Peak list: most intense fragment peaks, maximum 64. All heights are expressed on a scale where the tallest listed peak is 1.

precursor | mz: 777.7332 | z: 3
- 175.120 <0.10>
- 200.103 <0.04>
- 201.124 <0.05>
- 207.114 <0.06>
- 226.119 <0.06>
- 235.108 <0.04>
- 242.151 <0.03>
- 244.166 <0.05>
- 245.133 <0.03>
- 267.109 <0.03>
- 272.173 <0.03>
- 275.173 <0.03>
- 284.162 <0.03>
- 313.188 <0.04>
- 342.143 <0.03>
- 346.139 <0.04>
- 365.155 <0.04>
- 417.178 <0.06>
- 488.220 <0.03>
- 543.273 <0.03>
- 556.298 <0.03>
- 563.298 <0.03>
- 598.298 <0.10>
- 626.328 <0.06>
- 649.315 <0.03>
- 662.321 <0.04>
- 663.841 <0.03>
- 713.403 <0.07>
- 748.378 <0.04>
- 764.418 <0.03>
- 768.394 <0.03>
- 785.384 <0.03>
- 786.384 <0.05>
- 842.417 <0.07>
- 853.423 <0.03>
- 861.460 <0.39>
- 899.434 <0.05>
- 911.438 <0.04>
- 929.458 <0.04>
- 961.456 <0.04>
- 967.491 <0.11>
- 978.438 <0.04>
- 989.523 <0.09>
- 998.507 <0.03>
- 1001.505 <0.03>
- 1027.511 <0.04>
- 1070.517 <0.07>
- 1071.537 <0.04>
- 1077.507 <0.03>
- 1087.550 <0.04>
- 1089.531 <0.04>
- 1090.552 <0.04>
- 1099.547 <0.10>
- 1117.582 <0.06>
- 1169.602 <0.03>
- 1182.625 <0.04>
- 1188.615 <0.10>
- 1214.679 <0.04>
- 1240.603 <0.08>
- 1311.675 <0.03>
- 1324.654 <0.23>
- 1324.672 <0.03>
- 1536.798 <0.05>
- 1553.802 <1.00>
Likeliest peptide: FHTQTAGVSLTAQQPYNNVVR
Match confidence: very likely
Next best: none in contention
PTMs: none; Elemental formula: C102H159N31O32; Monoisotopic mass: 2330.1767 Da; Precursor mass error: +0.4 ppm; Intensity explained: 24%; Bonds covered: 8 of 20; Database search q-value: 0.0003; Species: Streptomyces rimosus; Observed mass: 2330.178 Da
Interpreted peaks:
- 175.120 <0.10> [y1]
- 200.103 <0.04> [?]
- 201.124 <0.05> [?]
- 207.114 <0.06> [?]
- 226.119 <0.06> [?]
- 235.108 <0.04> [?]
- 242.151 <0.03> [?]
- 244.166 <0.05> [?]
- 245.133 <0.03> [?]
- 267.109 <0.03> [?]
- 272.173 <0.03> [?]
- 275.173 <0.03> [?]
- 284.162 <0.03> [?]
- 313.188 <0.04> [NVV internal]
- 342.143 <0.03> [?]
- 346.139 <0.04> [?]
- 365.155 <0.04> [?]
- 417.178 <0.06> [?]
- 488.220 <0.03> [?]
- 543.273 <0.03> [?]
- 556.298 <0.03> [?]
- 563.298 <0.03> [b11-H2O^2+]
- 598.298 <0.10> [?]
- 626.328 <0.06> [?]
- 649.315 <0.03> [?]
- 662.321 <0.04> [?]
- 663.841 <0.03> [?]
- 713.403 <0.07> [?]
- 748.378 <0.04> [?]
- 764.418 <0.03> [y6]
- 768.394 <0.03> [?]
- 785.384 <0.03> [?]
- 786.384 <0.05> [?]
- 842.417 <0.07> [b8]
- 853.423 <0.03> [?]
- 861.460 <0.39> [y7]
- 899.434 <0.05> [?]
- 911.438 <0.04> [b9-H2O]
- 929.458 <0.04> [b9]
- 961.456 <0.04> [?]
- 967.491 <0.11> [?]
- 978.438 <0.04> [?]
- 989.523 <0.09> [y8]
- 998.507 <0.03> [?]
- 1001.505 <0.03> [?]
- 1027.511 <0.04> [?]
- 1070.517 <0.07> [b20-NH3^2+]
- 1071.537 <0.04> [?]
- 1077.507 <0.03> [?]
- 1087.550 <0.04> [?]
- 1089.531 <0.04> [?]
- 1090.552 <0.04> [?]
- 1099.547 <0.10> [?]
- 1117.582 <0.06> [y9]
- 1169.602 <0.03> [?]
- 1182.625 <0.04> [?]
- 1188.615 <0.10> [y10]
- 1214.679 <0.04> [?]
- 1240.603 <0.08> [?]
- 1311.675 <0.03> [?]
- 1324.654 <0.23> [?]
- 1324.672 <0.03> [b13-H2O]
- 1536.798 <0.05> [?]
- 1553.802 <1.00> [?]

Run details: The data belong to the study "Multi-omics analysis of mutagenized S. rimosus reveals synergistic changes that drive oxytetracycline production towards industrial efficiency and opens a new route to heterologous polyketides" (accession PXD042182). Sample species: Streptomyces rimosus subsp. rimosus. Recorded for this sample: material: cells. Protease for the digest: trypsin. For these measurements the instrument was Q Exactive HF. Processing: isotope clusters collapsed and converted to charge 1; other peaks left as measured.